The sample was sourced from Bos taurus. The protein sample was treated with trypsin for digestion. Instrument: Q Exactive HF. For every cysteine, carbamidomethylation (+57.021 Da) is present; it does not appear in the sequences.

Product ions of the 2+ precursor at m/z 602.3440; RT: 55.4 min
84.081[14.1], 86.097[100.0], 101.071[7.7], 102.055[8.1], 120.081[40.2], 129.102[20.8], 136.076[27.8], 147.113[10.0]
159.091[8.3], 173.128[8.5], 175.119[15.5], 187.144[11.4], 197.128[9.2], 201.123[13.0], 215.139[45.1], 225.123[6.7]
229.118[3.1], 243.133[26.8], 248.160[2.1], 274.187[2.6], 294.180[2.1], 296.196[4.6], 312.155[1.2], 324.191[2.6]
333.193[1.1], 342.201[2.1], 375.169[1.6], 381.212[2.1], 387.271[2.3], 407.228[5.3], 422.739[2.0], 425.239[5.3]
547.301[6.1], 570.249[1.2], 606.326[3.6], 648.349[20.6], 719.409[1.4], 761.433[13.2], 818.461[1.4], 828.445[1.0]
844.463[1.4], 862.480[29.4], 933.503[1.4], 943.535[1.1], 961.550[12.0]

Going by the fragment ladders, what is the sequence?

The 2+ precursor at m/z 602.3440 corresponds to a neutral mass of 1202.673 Da.

Reading from the C-terminal end, the y series starts at water plus a proton (19.018):
y1 175.119: +156.101 = R
y2 274.187: +99.068 = V
y3 387.271: +113.084 = L/I
y4 547.301: +160.030 = C(+57.02)
y5 648.349: +101.048 = T
y6 761.433: +113.084 = L/I
y7 862.480: +101.047 = T
y8 961.550: +99.070 = V
Remaining mass between the last y ion and MH+: 242.13 = tentatively E + L/I, or K + N, order unknown

b series read N-terminus first; origin at a proton (1.007):
b2 243.133: +242.126 = tentatively E + L/I, or K + N, order unknown
b3 342.201: +99.068 = V

The steps fix (242.126 Da)VTLTCLVR, where a mass stands for residues that they leave open. Mass does not tell L from I, so L stands for either.

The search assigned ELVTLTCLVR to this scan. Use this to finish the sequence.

The gap of 242.126 is EL, calculated 242.127.
Whole peptide: calculated 1202.669 Da, measured 1202.673.

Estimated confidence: 0.99
Marked peaks: 175.119 y1 +R, 274.187 y2 +V, 387.271 y3 +L, 547.301 y4 +C, 648.349 y5 +T, 761.433 y6 +L, 862.480 y7 +T, 961.550 y8 +V, 243.133 b2 +EL, 342.201 b3 +V, 844.463 y7-H2O, 422.739 y7-H2O 2+, 943.535 y8-H2O, 225.123 b2-H2O, 324.191 b3-H2O, 425.239 b4-H2O, 102.055 a1, 215.139 a2, 173.128 internal-VT-CO, 201.123 internal-VT, 375.169 internal-LTC, 86.097 imm(L/I)